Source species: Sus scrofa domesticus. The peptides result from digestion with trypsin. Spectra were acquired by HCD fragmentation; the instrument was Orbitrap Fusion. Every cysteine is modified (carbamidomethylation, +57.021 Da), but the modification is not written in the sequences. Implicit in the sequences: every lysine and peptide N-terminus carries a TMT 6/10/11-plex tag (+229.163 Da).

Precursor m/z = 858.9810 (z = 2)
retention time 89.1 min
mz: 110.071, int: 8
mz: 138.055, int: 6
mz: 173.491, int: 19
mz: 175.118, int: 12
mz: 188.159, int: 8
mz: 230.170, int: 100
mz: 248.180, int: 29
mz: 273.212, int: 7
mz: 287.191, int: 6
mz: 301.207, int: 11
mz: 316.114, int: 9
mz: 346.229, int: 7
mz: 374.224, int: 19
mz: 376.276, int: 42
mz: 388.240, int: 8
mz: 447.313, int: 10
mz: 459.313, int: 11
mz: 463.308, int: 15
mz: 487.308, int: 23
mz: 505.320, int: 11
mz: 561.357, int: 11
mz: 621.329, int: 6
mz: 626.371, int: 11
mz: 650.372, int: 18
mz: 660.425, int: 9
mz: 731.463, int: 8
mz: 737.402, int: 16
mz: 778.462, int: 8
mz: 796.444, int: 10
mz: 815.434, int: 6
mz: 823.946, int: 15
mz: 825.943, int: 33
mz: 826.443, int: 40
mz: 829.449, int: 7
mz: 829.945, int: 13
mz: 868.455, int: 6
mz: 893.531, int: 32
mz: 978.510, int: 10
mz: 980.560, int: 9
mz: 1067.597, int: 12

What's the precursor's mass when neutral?
1715.947 Da = 2 × (m/z − 1.00728).

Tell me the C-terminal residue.
Lysine, K.

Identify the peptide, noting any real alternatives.
GSIYSSPGLYSK
Certainty: very high, 99%

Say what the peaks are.
whole tag at 230.170; b1 at 287.191; a2 at 346.229; b2 at 374.224; y1 at 376.276; a3 at 459.313; y2 at 463.308; b3 at 487.308; y3 at 626.371; b4 at 650.372; b5 at 737.402; y5-H2O at 778.462; y6 at 893.531; b8 at 978.510; y7 at 980.560; y8 at 1067.597

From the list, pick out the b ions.
b1, b2, b3, b4, b5 and b8.